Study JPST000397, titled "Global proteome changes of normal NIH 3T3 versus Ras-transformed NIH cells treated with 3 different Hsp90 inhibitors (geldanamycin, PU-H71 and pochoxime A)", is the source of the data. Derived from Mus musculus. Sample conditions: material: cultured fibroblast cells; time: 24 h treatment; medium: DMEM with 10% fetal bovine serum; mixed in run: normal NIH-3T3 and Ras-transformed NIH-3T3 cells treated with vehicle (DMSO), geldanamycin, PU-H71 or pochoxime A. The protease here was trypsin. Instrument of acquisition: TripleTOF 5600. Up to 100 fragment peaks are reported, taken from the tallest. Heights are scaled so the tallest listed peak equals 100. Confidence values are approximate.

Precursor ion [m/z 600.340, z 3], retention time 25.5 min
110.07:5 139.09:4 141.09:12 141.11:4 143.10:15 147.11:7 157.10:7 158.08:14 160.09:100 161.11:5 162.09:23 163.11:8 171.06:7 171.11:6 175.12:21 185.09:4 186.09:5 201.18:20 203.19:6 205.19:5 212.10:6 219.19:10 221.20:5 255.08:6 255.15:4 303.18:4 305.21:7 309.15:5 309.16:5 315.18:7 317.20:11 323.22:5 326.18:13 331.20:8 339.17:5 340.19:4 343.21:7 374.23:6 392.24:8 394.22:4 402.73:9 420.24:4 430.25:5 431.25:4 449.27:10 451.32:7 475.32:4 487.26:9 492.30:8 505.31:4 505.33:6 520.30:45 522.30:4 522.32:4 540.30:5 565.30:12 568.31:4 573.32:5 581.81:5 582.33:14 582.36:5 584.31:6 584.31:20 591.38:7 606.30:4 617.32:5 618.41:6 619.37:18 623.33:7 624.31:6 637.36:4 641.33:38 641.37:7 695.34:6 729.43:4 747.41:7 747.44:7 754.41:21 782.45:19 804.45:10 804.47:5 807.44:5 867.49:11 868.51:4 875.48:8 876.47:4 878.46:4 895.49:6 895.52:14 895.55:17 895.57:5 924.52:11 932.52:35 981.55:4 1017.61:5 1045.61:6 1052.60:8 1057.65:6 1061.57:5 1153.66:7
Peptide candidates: {"(+304.21)-SGAVQGAGLLGPGSPAR": 0.99}
Modifications: an iTRAQ 8-plex tag on the N-terminus; Bonds covered: 14 of 16; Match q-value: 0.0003; Precursor neutral mass: 1797.998 Da; Order not fixed by the main ion series: G13-S14, P15-A16
Peak assignments: 175.12: y1; 186.09: internal-GAG; 212.10: internal-GPG; 305.21: intact tag; 326.18: y3-NH3; 339.17: internal-PGSP; 343.21: y3; 392.24: b1; 449.27: b2; 487.26: y5; 492.30: a3; 520.30: b3; 581.81: y13-H2O²⁺; 584.31: y6; 619.37: b4; 623.33: y7-H2O; 624.31: y7-NH3; 641.33: y7; 729.43: b5-H2O; 754.41: y8; 804.45: b6; 867.49: y9; 875.48: b7; 924.52: y10; 932.52: b8; 1052.60: y12